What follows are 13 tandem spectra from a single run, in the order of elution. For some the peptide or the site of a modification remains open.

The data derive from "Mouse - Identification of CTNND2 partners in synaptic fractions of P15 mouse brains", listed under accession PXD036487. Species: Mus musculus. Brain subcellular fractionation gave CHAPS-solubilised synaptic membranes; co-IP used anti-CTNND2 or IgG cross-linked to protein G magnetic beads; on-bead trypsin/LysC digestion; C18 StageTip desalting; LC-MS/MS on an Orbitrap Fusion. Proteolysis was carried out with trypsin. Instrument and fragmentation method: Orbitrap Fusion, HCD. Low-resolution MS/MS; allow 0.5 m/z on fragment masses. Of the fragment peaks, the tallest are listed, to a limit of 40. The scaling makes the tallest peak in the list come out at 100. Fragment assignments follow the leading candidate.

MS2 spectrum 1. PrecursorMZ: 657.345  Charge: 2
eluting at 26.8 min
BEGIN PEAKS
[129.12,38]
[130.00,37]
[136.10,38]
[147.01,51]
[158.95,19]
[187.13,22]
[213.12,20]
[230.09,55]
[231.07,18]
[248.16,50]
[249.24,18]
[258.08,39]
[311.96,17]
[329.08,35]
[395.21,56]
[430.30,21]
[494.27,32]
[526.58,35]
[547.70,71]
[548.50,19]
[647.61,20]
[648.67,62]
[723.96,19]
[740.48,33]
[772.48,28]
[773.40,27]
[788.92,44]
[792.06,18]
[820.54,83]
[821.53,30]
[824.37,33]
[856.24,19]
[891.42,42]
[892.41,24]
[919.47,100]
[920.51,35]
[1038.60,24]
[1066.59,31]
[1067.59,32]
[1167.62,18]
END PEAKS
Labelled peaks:
  147.01 y1 +K
  248.16 y2 +T
  395.21 y3 +F
  494.27 y4 +V
  820.54 b7
  919.47 b8 +V
  1066.59 b9 +F
  1167.62 b10 +T
  129.12 a1
  1038.60 a9
  648.67 precursor-H2O^2
  136.10 Y immonium
  821.53 b7 isotope
  920.51 b8 isotope
Best match: RLSGNEYVFTK
Confidence: good
Explained intensity: 46%
Source protein: High affinity cAMP-specific and IBMX-insensitive 3',5'-cyclic phosphodiesterase 8B (Pde8b, E9Q4S1)
Species: Mus musculus
Order not shown by the fragments: R1-Y7

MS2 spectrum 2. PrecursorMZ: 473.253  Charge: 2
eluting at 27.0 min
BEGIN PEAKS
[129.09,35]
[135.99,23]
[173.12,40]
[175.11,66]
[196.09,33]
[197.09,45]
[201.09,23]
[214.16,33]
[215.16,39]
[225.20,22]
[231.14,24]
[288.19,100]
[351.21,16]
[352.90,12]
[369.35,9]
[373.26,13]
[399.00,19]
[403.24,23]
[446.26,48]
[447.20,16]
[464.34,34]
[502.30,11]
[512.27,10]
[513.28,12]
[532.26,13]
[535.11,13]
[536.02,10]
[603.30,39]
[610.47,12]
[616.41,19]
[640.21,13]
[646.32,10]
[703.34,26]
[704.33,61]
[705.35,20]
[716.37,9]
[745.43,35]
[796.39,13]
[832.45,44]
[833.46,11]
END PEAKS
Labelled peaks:
  175.11 y1 +R
  288.19 y2 +L
  403.24 y3 +D
  603.30 y5 +EA
  704.33 y6 +T
  352.90 y6^2
  225.20 b2-NH3
  640.21 b6-H2O
  214.16 a2
  464.34 precursor-H2O^2
  705.35 y6 isotope
Best match: QLTEADLR
Confidence: good
Explained intensity: 40%
Source protein: MAGUK p55 subfamily member 2 (Mpp2, Q9WV34)
Species: Mus musculus
Order not shown by the fragments: Q1-L2, E4-A5

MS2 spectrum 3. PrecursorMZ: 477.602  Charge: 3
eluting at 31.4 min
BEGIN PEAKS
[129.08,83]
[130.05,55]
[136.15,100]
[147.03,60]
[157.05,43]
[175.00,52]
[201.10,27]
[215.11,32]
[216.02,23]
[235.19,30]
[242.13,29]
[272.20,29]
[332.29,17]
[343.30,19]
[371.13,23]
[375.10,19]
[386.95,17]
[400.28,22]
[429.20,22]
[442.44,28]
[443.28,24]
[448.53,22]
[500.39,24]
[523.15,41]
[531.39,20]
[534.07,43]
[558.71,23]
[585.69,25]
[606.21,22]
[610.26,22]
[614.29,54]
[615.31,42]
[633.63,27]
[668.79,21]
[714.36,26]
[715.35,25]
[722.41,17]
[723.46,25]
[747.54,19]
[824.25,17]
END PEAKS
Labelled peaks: none made
Best match: unknown

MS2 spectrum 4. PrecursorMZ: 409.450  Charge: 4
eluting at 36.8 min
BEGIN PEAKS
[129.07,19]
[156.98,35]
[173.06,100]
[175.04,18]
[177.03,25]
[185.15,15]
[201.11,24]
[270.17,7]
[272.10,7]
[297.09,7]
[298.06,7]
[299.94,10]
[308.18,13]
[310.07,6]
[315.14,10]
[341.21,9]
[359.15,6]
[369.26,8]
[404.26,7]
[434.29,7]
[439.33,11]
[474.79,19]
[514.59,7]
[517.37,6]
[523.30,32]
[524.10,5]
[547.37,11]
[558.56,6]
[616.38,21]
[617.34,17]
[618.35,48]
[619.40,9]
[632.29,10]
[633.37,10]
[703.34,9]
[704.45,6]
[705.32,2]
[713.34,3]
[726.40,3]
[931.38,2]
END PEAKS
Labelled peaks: none made
Best match: unknown

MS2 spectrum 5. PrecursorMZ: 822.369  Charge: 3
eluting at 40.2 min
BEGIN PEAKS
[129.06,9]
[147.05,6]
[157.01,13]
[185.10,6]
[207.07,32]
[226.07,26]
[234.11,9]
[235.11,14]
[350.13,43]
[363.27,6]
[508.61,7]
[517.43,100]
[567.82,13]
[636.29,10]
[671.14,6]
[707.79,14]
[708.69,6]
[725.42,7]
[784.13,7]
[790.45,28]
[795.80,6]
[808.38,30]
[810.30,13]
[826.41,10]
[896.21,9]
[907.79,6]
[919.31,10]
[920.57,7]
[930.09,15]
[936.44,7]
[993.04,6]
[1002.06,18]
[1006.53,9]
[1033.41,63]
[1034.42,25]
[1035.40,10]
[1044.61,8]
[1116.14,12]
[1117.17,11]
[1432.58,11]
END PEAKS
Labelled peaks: none made
Best match: no peptide assigned

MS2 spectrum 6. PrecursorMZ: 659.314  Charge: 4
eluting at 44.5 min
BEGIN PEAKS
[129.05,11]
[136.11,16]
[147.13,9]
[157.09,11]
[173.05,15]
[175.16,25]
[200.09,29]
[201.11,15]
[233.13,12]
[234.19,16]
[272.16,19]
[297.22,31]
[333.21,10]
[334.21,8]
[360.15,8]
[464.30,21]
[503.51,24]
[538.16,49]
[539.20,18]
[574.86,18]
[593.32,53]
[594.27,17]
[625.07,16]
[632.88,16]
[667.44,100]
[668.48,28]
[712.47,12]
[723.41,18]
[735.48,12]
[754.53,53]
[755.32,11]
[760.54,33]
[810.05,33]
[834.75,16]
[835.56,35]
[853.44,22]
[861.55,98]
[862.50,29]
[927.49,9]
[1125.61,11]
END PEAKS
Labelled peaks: none made
Best match: unknown

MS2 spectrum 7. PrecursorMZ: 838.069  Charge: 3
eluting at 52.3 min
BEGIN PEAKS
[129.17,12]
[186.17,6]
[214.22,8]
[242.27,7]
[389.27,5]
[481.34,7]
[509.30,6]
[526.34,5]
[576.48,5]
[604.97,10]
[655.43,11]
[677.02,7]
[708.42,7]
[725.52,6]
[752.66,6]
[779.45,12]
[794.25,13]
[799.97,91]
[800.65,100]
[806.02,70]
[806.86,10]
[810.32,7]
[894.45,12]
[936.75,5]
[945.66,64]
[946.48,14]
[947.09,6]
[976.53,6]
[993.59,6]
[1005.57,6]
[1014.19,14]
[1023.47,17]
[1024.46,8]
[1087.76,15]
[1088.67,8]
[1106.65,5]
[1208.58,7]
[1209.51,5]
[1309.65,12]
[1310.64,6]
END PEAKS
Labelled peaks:
  993.59 y10
  1087.76 b10
  1088.67 b10 isotope
Best match: KDQMASLTVLDTLCGAEEFPASSV
Confidence: fair

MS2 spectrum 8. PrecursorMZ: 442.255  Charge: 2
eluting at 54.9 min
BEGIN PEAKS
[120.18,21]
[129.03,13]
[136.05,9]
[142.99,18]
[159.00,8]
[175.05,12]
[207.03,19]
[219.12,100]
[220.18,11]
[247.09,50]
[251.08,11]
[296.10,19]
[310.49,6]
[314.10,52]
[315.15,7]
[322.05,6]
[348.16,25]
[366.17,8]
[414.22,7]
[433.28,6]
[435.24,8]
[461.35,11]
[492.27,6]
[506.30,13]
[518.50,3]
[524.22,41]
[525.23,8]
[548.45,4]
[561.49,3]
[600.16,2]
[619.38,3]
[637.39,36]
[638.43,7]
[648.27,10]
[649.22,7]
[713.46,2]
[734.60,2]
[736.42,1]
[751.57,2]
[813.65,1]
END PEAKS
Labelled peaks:
  314.10 y3 +HSA
  524.22 y5 +PL
  637.39 y6 +I
  736.42 y7 +V
  247.09 b2 +FV
  159.00 y2-H2O
  296.10 y3-H2O
  506.30 y5-H2O
  619.38 y6-H2O
  219.12 a2
  433.28 precursor-H2O^2
  525.23 y5 isotope
  638.43 y6 isotope
Best match: FVIPLHSA
Confidence: fair

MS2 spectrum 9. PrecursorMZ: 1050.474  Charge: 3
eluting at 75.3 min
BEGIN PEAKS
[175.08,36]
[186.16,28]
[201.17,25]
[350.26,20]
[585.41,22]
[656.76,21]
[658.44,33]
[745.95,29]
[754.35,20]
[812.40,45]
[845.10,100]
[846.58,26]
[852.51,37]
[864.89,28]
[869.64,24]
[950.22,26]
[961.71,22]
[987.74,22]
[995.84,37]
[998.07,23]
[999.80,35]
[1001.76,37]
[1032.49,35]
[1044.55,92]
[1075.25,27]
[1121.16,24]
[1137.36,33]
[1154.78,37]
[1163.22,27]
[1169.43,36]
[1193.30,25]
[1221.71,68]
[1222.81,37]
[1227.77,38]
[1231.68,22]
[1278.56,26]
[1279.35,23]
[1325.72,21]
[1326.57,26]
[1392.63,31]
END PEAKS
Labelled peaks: none made
Best match: unassigned

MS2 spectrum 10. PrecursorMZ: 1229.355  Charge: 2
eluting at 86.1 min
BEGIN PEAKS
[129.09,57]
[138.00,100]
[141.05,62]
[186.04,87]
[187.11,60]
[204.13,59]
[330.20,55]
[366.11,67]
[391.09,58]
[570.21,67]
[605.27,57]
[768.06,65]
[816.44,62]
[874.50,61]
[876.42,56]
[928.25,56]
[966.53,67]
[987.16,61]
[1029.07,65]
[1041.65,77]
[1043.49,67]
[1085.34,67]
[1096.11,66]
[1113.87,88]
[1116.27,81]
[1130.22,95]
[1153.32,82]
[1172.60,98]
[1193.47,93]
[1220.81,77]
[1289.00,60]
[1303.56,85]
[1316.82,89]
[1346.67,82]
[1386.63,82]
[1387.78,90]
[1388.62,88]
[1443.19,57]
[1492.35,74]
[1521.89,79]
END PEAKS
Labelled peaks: none made
Best match: not identified

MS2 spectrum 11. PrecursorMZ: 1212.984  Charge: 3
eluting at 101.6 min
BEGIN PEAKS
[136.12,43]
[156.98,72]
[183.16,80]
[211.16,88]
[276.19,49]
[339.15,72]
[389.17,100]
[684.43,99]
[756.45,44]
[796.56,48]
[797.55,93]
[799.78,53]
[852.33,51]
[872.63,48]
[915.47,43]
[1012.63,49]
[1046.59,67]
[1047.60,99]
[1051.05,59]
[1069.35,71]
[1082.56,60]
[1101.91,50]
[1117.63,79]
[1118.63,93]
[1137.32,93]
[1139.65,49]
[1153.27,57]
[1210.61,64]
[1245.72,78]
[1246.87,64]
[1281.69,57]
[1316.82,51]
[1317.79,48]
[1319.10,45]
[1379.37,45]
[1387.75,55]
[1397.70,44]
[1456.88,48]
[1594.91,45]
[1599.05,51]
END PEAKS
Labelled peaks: none made
Best match: no confident match

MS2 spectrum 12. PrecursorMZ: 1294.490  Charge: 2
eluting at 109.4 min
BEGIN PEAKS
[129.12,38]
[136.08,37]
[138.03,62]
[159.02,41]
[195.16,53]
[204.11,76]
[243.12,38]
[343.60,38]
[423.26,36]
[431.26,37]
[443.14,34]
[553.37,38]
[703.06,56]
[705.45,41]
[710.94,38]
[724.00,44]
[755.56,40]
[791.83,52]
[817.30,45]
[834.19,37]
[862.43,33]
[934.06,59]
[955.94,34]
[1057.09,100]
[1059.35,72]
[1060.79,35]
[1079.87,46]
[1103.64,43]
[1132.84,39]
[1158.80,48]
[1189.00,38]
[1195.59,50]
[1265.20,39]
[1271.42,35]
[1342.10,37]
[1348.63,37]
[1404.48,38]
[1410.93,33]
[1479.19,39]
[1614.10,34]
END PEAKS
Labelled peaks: none made
Best match: no peptide assigned

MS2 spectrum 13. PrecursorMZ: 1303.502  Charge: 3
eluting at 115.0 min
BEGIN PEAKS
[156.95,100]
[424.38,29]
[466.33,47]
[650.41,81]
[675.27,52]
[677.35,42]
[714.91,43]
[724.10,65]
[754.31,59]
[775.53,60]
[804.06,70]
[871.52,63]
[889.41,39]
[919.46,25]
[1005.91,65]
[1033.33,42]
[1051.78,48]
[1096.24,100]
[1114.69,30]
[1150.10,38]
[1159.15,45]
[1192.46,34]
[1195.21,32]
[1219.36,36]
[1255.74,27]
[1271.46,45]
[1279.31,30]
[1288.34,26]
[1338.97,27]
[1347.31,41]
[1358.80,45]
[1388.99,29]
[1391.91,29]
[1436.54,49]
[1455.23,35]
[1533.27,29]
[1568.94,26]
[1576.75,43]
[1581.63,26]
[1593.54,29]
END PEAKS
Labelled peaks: none made
Best match: no confident match